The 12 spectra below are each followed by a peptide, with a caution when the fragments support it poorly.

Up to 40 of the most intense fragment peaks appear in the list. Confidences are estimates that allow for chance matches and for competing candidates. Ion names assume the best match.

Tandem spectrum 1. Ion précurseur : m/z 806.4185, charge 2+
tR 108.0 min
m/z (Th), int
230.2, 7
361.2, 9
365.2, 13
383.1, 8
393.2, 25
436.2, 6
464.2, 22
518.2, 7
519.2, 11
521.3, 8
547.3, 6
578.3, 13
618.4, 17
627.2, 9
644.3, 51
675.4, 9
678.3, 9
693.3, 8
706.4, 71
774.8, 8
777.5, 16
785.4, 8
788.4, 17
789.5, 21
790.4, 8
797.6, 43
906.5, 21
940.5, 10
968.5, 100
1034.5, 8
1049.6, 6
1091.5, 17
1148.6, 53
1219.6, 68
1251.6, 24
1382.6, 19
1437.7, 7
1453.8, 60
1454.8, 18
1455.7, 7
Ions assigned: 361.2 is y3 +VSR, 547.3 is y5 +GE, 644.3 is y6 +P, 906.5 is y8 +VY, 1034.5 is y9 +Q, 518.2 is y9 2+, 1091.5 is y10 +G, 1148.6 is y11 +G, 1219.6 is y12 +A, 393.2 is b1 +[TMT6plex]-Y, 464.2 is b2 +A, 521.3 is b3 +G, 578.3 is b4 +G, 706.4 is b5 +Q, 968.5 is b7 +VY, 1251.6 is b10 +PGE, 1437.7 is b12 +VS, 627.2 is y6-NH3, 788.4 is b6-NH3, 365.2 is a1, 436.2 is a2, 678.3 is a5, 777.5 is a6, 940.5 is a7, 797.6 is precursor-H2O 2+
Sequence: [TMT6plex]-YAGGQVYPGEVSR
Confidence: firm
Alternative assignments: nothing close
Explained intensity: 75%
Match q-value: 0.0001
Protein match: Peroxiredoxin-4 (Prdx4, Q9Z0V5)
Residues the ladder does not order: V6-Y7, G9-E10, V11-S12

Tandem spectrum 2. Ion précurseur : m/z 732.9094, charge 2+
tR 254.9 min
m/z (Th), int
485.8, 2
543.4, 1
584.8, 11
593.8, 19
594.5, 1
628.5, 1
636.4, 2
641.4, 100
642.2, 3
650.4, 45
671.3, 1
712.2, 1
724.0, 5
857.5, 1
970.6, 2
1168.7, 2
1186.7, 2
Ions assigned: 857.5 is b7, 970.6 is b8 +L, 1186.7 is b10 +DT, 1168.7 is b10-H2O, 724.0 is precursor-H2O 2+
Sequence: [TMT6plex]-GATIVDALDTLF
Confidence: good
Alternative assignments: nothing close
Explained intensity: 6%
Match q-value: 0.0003
Residues the ladder does not order: G1-A7, D9-T10, L11-F12

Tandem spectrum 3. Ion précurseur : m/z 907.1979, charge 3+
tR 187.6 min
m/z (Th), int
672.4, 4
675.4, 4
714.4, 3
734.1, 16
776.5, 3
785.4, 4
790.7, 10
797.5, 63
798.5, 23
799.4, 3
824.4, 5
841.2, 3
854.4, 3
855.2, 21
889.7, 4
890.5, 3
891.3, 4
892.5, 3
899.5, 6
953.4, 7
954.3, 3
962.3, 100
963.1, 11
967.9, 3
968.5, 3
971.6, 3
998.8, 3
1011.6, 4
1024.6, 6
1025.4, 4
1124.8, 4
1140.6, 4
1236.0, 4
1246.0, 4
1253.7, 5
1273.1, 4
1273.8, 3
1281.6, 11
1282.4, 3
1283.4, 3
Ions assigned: 797.5 is y7, 1011.6 is y9 +VD, 1140.6 is y10 +E, 1253.7 is y11 +L, 1024.6 is y16 2+, 672.4 is b4, 785.4 is b5 +L, 899.5 is b6 +N, 734.1 is b9 2+ +PLK[TMT6plex], 790.7 is b10 2+ +L, 855.2 is b11 2+ +E, 962.3 is b13 2+ +VD, 798.5 is y7 iso1
Sequence: [TMT6plex]-NQSLLNPLK[TMT6plex]LEVDPNIQAVR
Confidence: good
Alternative assignments: nothing close
Explained intensity: 71%
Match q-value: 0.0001
Residues the ladder does not order: N1-L4, P7-K9, V12-D13, P14-R20

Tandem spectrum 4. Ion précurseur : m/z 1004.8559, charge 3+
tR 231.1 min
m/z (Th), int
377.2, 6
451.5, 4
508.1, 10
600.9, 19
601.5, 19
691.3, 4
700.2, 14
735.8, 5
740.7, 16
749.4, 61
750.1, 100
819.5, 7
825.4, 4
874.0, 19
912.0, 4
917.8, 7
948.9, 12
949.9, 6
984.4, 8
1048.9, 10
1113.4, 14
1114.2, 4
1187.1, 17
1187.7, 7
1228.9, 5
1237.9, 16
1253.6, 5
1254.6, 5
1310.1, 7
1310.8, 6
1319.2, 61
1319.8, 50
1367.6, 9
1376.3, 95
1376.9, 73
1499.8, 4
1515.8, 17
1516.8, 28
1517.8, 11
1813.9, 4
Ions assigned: 377.2 is y3 +NPF, 1515.8 is y13, 451.5 is b4 2+, 508.1 is b5 2+ +I, 600.9 is b7 2+ +GE, 700.2 is b9 2+ +PT, 749.4 is b10 2+ +V, 948.9 is b14 2+, 984.4 is b15 2+ +A, 1048.9 is b16 2+ +E, 1113.4 is b17 2+ +E, 1187.1 is b18 2+ +F, 1319.2 is b20 2+ +TY
Sequence: [TMT6plex]-EK[TMT6plex]NAIGEPTVPSTLAEEFTYNPF
Confidence: firm
Alternative assignments: nothing close
Explained intensity: 33%
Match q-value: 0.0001
Protein match: Hydroxyacylglutathione hydrolase, mitochondrial (Hagh, O35952)
Residues the ladder does not order: E1-A4, G6-E7, P8-T9, P11-L14, T19-Y20, N21-F23

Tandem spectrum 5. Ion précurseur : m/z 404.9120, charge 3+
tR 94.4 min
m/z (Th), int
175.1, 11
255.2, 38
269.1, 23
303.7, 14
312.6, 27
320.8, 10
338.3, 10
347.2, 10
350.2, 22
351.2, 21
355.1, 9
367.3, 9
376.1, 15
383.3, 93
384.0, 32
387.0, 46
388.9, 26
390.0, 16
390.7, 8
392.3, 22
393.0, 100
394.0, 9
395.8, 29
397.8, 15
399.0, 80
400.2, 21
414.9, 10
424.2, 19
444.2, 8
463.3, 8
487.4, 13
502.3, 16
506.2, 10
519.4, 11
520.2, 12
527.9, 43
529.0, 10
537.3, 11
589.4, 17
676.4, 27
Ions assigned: 175.1 is y1 +R, 502.3 is y4 +TLL, 589.4 is y5 +S, 676.4 is y6 +S, 367.3 is b1 +[TMT6plex]-H, 424.2 is b2 +G, 537.3 is b3 +L, 269.1 is b3 2+, 312.6 is b4 2+ +S, 463.3 is b7 2+ +STL, 383.3 is y3-H2O, 399.0 is precursor-H2O 3+
Sequence: [TMT6plex]-HGLSSTLLR
Confidence: firm
Alternative assignments: nothing close
Explained intensity: 37%
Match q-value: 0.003
Protein match: Mitochondrial ornithine transporter 1 (Slc25a15, A0A0G2K309)
Residues the ladder does not order: T6-L7

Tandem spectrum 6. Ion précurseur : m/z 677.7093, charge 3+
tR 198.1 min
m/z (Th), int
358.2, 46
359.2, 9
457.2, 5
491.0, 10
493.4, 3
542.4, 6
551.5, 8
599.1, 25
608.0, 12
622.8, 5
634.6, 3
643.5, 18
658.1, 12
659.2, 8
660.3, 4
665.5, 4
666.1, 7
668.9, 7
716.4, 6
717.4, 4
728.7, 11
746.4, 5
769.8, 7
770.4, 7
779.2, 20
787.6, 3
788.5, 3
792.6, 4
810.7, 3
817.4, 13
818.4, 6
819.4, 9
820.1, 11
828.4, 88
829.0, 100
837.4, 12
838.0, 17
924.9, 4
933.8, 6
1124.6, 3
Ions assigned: 358.2 is y3 +PLE, 457.2 is y4 +V, 746.4 is y7 +STT, 817.4 is y8 +A, 551.5 is b9 2+, 608.0 is b10 2+ +I, 643.5 is b11 2+ +A, 837.4 is b15 2+, 599.1 is b10-H2O 2+, 634.6 is b11-H2O 2+, 779.2 is b14-H2O 2+, 828.4 is b15-H2O 2+, 933.8 is b17-H2O 2+, 728.7 is b13-H2O 2+ or b5, 359.2 is y3 iso1, 818.4 is y8 iso1
Sequence: [TMT6plex]-IQASVATNSIASTTVPLE
Confidence: good
Alternative assignments: nothing close
Explained intensity: 54%
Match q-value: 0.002
Residues the ladder does not order: I1-S9, S12-T14, P16-E18

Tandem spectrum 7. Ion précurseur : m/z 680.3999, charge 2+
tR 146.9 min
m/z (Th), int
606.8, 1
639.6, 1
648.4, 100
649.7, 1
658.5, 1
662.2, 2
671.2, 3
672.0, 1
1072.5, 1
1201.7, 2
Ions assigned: 671.2 is precursor-H2O 2+
Sequence: [TMT6plex]-LM[Oxidation]NLGGLAVAR
Confidence: tentative
Alternative assignments: nothing close

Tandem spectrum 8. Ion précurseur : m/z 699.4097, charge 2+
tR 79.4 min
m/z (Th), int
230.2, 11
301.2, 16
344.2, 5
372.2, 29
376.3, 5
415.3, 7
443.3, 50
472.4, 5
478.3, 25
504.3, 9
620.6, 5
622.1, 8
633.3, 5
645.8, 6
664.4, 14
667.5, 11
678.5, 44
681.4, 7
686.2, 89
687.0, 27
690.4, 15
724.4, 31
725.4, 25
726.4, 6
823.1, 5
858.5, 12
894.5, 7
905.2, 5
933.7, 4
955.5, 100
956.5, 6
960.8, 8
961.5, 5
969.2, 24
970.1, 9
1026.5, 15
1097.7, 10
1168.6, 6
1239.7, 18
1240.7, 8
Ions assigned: 376.3 is y1 +K[TMT6plex], 504.3 is y2 +Q, 633.3 is y3 +E, 858.5 is y5 +PQ, 955.5 is y6 +P, 478.3 is y6 2+, 1026.5 is y7 +A, 1097.7 is y8 +A, 301.2 is b1 +[TMT6plex]-A, 372.2 is b2 +A, 443.3 is b3 +A, 894.5 is b7, 344.2 is a2, 415.3 is a3, 690.4 is precursor-H2O 2+, 956.5 is y6 iso1
Sequence: [TMT6plex]-AAAPPQEQK[TMT6plex]
Confidence: firm
Alternative assignments: nothing close
Explained intensity: 45%
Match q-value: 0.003
Residues the ladder does not order: P5-Q6

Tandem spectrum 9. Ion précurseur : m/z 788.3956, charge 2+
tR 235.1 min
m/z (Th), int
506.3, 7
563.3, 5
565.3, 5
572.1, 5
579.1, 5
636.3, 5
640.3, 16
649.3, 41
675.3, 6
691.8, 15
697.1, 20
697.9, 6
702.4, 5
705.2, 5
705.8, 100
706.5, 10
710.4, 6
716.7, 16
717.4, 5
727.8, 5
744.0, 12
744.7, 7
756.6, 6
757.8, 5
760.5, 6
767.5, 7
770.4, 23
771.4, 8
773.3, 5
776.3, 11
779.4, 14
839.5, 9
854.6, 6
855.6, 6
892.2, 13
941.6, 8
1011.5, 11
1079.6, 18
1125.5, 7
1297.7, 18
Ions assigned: 565.3 is y5, 636.3 is y6 +A, 506.3 is b2 +[TMT6plex]-YI, 563.3 is b3 +G, 710.4 is b4 +F, 839.5 is b5 +E, 1011.5 is b7 +TA, 1125.5 is b8 +N, 1297.7 is b10 +GD, 779.4 is precursor-H2O 2+
Sequence: [TMT6plex]-YIGFETANGDIF
Confidence: good
Alternative assignments: nothing close
Explained intensity: 18%
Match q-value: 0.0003
Residues the ladder does not order: Y1-I2, G9-D10, I11-F12

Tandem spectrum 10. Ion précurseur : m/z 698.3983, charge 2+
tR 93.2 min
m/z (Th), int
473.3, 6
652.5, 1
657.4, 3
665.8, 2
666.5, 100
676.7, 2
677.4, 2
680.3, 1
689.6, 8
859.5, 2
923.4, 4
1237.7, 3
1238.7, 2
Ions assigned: 473.3 is y2 +PK[TMT6plex], 652.5 is b4, 923.4 is b7 +GTL, 689.6 is precursor-H2O 2+
Sequence: [TMT6plex]-TSSM[Oxidation]GTLPK[TMT6plex]
Confidence: tentative
Alternative assignments: nothing close

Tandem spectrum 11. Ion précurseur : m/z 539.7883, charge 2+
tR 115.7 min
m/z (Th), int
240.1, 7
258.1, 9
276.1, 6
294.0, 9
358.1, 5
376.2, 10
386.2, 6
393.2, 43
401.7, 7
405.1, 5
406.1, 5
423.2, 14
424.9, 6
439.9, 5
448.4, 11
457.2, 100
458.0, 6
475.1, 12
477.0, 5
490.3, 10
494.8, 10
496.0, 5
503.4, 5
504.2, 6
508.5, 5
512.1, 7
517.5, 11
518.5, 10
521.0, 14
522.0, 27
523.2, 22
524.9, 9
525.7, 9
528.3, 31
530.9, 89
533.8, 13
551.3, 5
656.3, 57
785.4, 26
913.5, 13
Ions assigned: 294.0 is y2 +QF, 423.2 is y3 +E, 551.3 is y4 +Q, 358.1 is b1 +[TMT6plex]-Q, 457.2 is b2 +V, 528.3 is b3 +A, 656.3 is b4 +Q, 785.4 is b5 +E, 913.5 is b6 +Q, 276.1 is y2-H2O, 405.1 is y3-H2O, 406.1 is y3-NH3, 530.9 is precursor-H2O 2+
Sequence: [TMT6plex]-QVAQEQF
Confidence: firm
Alternative assignments: nothing close
Explained intensity: 56%
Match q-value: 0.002
Protein match: ubiquitinyl hydrolase 1 (Usp9x, A0A0G2K2C7)
Residues the ladder does not order: none

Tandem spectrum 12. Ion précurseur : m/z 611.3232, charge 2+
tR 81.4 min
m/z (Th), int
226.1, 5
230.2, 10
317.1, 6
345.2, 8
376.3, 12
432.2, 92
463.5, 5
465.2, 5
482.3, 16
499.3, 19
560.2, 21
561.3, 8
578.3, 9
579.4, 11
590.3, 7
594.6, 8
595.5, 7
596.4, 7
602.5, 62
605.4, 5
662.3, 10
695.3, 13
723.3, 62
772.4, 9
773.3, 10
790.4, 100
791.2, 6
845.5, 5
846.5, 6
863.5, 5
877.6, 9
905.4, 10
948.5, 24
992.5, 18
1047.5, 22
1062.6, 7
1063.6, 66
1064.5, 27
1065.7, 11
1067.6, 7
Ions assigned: 499.3 is y4, 662.3 is y5 +Y, 790.4 is y6 +Q, 905.4 is y7 +D, 317.1 is b1 +[TMT6plex]-S, 432.2 is b2 +D, 560.2 is b3 +Q, 723.3 is b4 +Y, 948.5 is b6 +PQ, 1047.5 is b7 +V, 482.3 is y4-NH3, 772.4 is y6-H2O, 773.3 is y6-NH3, 695.3 is a4, 602.5 is precursor-H2O 2+, 561.3 is b3 iso1
Sequence: [TMT6plex]-SDQYPQVR
Confidence: firm
Alternative assignments: nothing close
Explained intensity: 64%
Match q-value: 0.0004
Protein match: Lysoplasmalogenase TMEM86B (Tmem86b, A0ABK0LUH4)
Residues the ladder does not order: P5-Q6

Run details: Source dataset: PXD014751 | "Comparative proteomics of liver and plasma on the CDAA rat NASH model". Sample from Rattus norvegicus. Experimental condition: strain: Han Wistar (RjHan:WI); time: 12 weeks on diet; diet: CDAA and CSAA animals mixed in one TMT plex. Protease used: trypsin. Mass spectrometer Orbitrap Fusion Lumos, fragmentation CID. MS2 resolution: low (0.5 m/z tolerance).